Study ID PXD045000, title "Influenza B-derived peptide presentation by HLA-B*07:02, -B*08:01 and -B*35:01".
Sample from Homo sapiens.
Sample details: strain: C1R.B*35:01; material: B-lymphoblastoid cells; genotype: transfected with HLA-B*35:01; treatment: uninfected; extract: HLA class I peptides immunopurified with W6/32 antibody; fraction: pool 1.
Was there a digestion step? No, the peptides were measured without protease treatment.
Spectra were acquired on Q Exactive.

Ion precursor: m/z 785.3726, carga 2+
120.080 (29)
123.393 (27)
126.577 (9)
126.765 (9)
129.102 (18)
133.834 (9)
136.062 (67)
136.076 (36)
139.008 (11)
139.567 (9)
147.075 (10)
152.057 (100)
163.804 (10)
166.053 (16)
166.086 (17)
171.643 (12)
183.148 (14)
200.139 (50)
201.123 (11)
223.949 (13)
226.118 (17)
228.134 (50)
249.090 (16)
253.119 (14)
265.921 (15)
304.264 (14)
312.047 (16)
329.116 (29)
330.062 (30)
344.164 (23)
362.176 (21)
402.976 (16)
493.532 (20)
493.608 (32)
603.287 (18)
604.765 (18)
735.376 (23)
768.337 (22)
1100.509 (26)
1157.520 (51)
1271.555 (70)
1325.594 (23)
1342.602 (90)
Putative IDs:
* NLANGSYDLANRDF - 90%
Mods: none; Molecular formula: C67H100N20O24; Calculated monoisotopic mass: 1568.7219 Da; Precursor error: +5.5 ppm; Explained intensity: 39%; Bonds covered: 6 of 13; Protein match: Endoribonuclease Dicer (DICER1, Q9UPY3); Protein positions: 1183-1196; Species: Homo sapiens; Measured neutral mass: 1568.731 Da
Assigned peaks:
120.080 (29) [immonium F]
123.393 (27) [unassigned]
126.577 (9) [unassigned]
126.765 (9) [unassigned]
129.102 (18) [unassigned]
133.834 (9) [unassigned]
136.062 (67) [unassigned]
136.076 (36) [immonium Y]
139.008 (11) [unassigned]
139.567 (9) [unassigned]
147.075 (10) [unassigned]
152.057 (100) [unassigned]
163.804 (10) [unassigned]
166.053 (16) [unassigned]
166.086 (17) [y1]
171.643 (12) [unassigned]
183.148 (14) [unassigned]
200.139 (50) [a2]
201.123 (11) [unassigned]
223.949 (13) [unassigned]
226.118 (17) [unassigned]
228.134 (50) [b2]
249.090 (16) [unassigned]
253.119 (14) [unassigned]
265.921 (15) [unassigned]
304.264 (14) [unassigned]
312.047 (16) [unassigned]
329.116 (29) [unassigned]
330.062 (30) [unassigned]
344.164 (23) [unassigned]
362.176 (21) [unassigned]
402.976 (16) [unassigned]
493.532 (20) [unassigned]
493.608 (32) [unassigned]
603.287 (18) [unassigned]
604.765 (18) [unassigned]
735.376 (23) [y6]
768.337 (22) [unassigned]
1100.509 (26) [y9]
1157.520 (51) [y10]
1271.555 (70) [y11]
1325.594 (23) [unassigned]
1342.602 (90) [y12]